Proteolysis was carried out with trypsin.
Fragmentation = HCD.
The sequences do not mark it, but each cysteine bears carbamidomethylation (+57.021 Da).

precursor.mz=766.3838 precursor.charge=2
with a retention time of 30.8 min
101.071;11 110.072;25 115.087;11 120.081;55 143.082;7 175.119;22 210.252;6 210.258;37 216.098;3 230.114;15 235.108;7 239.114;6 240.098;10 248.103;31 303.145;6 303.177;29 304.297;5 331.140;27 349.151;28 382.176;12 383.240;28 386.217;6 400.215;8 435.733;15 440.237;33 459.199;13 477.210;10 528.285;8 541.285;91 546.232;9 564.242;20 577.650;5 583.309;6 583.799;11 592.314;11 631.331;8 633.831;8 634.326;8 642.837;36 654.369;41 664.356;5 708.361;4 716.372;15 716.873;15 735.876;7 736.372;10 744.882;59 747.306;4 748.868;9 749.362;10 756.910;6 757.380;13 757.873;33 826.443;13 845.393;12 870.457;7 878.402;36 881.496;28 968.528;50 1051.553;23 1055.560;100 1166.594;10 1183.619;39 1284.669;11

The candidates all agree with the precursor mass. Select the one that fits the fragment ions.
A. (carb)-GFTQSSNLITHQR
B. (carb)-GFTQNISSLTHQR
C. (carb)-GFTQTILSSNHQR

Candidate A: (carb)-GFTQSSNLITHQR.

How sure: very high
Peak labels: 101.071 imm. Q; 110.072 imm. H; 120.081 imm. F; 175.119 y1+; 216.098 int(QS); 230.114 int(TQ); 239.114 int(TH); 248.103 b2+; 303.177 y2+; 331.140 b3-H2O+; 349.151 b3+; 440.237 y3+; 459.199 b4-H2O+; 477.210 b4+; 528.285 y9++; 541.285 y4+; 546.232 b5-H2O+; 564.242 b5+; 583.309 y10-H2O++; 583.799 y10-NH3++; 592.314 y10++; 633.831 y11-H2O++; 634.326 y11-NH3++; 642.837 y11++; 654.369 y5+; 716.372 y12++; 716.873 y12++ iso1; 747.306 b7-H2O+; 757.380 p-H2O++; 757.873 p-NH3++; 878.402 b8+; 881.496 y7+; 968.528 y8+; 1055.560 y9+; 1166.594 y10-NH3+; 1183.619 y10+; 1284.669 y11+